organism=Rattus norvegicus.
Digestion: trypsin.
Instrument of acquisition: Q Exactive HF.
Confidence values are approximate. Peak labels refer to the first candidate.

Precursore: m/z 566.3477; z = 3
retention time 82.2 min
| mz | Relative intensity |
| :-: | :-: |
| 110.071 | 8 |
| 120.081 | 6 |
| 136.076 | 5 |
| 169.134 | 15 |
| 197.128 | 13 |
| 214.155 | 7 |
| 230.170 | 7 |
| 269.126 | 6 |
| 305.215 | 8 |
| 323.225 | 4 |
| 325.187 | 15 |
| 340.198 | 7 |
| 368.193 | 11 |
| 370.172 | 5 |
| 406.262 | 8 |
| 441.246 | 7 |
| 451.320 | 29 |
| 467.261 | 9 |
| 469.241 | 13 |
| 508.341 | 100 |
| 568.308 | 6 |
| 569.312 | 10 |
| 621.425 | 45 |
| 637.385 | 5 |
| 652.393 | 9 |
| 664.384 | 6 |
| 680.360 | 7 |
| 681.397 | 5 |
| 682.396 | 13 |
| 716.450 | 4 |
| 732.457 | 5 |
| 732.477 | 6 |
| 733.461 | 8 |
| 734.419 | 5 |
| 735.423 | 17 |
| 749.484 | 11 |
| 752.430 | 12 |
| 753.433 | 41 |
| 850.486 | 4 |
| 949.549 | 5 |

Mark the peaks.
451.320 y1
508.341 y2
621.425 y3
749.484 y4
370.172 b4
469.241 b5
568.308 b6
681.397 b7
752.430 b8
732.457 y4-NH3
734.419 b8-H2O
441.246 a5
169.134 int PV-CO
197.128 int PV
269.126 int PNG
325.187 int PVQ
368.193 int PNGV
467.261 int PNGVV
305.215 cleaved tag

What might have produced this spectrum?
TPNGVVLAPVQLGK[+304.2071] - 0.99

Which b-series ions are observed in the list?
b4, b5, b6, b7 and b8.

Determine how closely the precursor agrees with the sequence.
That is an error of +0.3 ppm, since the calculated m/z is 566.3475.

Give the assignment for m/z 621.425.
The ion y3 gives the peak at m/z 621.425; it corresponds to the last 3 residues (LGK), charge 1+.